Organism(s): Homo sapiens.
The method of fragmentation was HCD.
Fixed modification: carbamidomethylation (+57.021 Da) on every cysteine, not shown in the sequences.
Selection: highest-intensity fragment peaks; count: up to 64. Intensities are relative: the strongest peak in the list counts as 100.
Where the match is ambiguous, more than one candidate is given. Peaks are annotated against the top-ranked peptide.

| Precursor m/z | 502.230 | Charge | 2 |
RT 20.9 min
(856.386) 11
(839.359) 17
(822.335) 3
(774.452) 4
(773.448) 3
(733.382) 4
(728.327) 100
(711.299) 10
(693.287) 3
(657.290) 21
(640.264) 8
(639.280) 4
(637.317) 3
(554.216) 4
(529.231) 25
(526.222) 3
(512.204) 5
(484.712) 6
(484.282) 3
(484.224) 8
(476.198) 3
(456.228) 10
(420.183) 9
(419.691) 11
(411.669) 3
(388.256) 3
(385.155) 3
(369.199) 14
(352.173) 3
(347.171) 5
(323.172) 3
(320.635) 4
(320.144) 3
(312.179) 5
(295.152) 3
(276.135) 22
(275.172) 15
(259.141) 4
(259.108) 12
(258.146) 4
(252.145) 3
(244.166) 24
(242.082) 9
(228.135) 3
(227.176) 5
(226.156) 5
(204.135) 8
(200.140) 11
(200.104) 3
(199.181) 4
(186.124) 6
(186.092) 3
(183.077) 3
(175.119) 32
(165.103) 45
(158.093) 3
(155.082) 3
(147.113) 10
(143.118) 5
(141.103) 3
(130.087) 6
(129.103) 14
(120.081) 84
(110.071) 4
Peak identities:
mz,ion
175.119,y1 +R
312.179,y2 +H
369.199,y3 +G
529.231,y4 +C
657.290,y5 +Q
728.327,y6 +A
856.386,y7 +Q
276.135,b2 +FQ
347.171,b3 +A
158.093,y1-NH3
295.152,y2-NH3
352.173,y3-NH3
512.204,y4-NH3
640.264,y5-NH3
320.635,y5-NH3^2+
711.299,y6-NH3
839.359,y7-NH3
420.183,y7-NH3^2+
259.108,b2-NH3
200.104,int QA
110.071,immonium H
120.081,immonium F
Top candidate: FQAQCGHR (99%)
PTMs: only the fixed ones; Chemical formula: C41H62N16O12S; Calculated monoisotopic mass: 1002.4454 Da; Intensity explained: 59%; From protein: TNF receptor-associated factor 2 (TRAF2, Q12933); Location: 45-52; Species: Homo sapiens; Order not shown by the fragments: none